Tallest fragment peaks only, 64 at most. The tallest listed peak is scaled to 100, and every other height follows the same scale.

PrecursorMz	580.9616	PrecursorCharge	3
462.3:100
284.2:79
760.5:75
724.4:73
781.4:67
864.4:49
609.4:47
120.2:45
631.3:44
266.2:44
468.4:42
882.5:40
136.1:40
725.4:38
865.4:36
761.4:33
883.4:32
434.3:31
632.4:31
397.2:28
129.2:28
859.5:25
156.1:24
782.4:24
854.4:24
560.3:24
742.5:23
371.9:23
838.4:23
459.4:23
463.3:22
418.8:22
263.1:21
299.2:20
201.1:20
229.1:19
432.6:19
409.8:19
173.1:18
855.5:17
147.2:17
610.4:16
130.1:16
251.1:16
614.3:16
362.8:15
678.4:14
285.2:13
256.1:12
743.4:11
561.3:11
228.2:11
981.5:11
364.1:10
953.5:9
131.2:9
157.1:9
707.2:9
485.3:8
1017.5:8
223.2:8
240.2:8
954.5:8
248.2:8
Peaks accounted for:
m/z 147.2: y1 +K
m/z 284.2: y2 +H
m/z 397.2: y3 +L
m/z 560.3: y4 +Y
m/z 631.3: y5 +A
m/z 760.5: y6 +E
m/z 859.5: y7 +V
m/z 1017.5: y9 +GT
m/z 228.2: b2 +RA
m/z 299.2: b3 +A
m/z 462.3: b4 +Y
m/z 609.4: b5 +F
m/z 724.4: b6 +D
m/z 362.8: b6(2+)
m/z 781.4: b7 +G
m/z 882.5: b8 +T
m/z 981.5: b9 +V
m/z 266.2: y2-H2O
m/z 742.5: y6-H2O
m/z 129.2: a1 or y1-H2O
m/z 120.2: imm. F
m/z 136.1: imm. Y
m/z 463.3: b4 M+1
m/z 561.3: y4 M+1
m/z 610.4: b5 M+1
m/z 725.4: b6 M+1
m/z 761.4: y6 M+1
m/z 782.4: b7 M+1
Sequence: RAAYFDGTVEAYLHK
ID confidence: high
PTMs: none
Elemental formula: C80H117N21O23
Share of listed intensity explained: 60%
Backbone bonds with an ion: 13 of 14
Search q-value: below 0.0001
Organism: Mycolicibacterium smegmatis
Measured neutral mass: 1739.863 Da
Stretches of unproven order: R1-A2

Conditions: The sample was obtained from Mycolicibacterium smegmatis. Recorded for this sample: material: whole cells; medium: Middlebrook 7H9; time: mid-exponential phase (OD600 0.8); genotype: wild type. Cleavage enzyme: trypsin. Mass spectrometer: Orbitrap Fusion. MS2 resolution: low (0.5 m/z tolerance).